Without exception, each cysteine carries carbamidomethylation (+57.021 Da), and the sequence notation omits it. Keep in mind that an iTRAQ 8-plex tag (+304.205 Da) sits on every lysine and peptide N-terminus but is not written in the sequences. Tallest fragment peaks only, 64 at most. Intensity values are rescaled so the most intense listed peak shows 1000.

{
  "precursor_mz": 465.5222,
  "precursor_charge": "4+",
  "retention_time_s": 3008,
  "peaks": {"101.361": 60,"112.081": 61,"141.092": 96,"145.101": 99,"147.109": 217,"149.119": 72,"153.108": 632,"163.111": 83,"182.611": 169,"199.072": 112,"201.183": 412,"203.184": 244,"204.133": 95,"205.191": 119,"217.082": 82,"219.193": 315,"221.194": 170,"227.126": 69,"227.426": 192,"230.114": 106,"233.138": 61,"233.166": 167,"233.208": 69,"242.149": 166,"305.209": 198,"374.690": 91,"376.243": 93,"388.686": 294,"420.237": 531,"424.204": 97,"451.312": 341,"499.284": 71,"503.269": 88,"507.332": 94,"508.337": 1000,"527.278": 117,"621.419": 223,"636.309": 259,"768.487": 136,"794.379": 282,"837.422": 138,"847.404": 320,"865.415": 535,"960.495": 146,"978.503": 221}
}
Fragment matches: 451.312 [y1 +K] | 508.337 [y2 +G] | 621.419 [y3 +I] | 768.487 [y4 +F] | 420.237 [b1 +D] | 636.309 [b3 +TD] | 794.379 [b5 +TG] | 865.415 [b6 +A] | 978.503 [b7 +L] | 503.269 [b2-H2O] | 847.404 [b6-H2O] | 960.495 [b7-H2O] | 837.422 [a6] | 217.082 [int TD] | 230.114 [int TGA] | 242.149 [int GAL] | 305.209 [tag ion]
Call: DTDTGALLFIGK
Estimated probability: 99%
Elemental formula: C70[13C]14H139N19[15N]2O25
Explained intensity: 52%
Backbone bonds with an ion: 9 of 11
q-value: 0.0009

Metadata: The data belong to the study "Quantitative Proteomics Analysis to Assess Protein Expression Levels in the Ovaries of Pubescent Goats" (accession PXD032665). The sample analysed here came from Capra hircus. Sample conditions: strain: Anhui white goat; material: ovary; itraq mix: prepubertal and pubertal ovaries. Proteins were cut into peptides with trypsin. Mass spectrometer used: Q Exactive HF.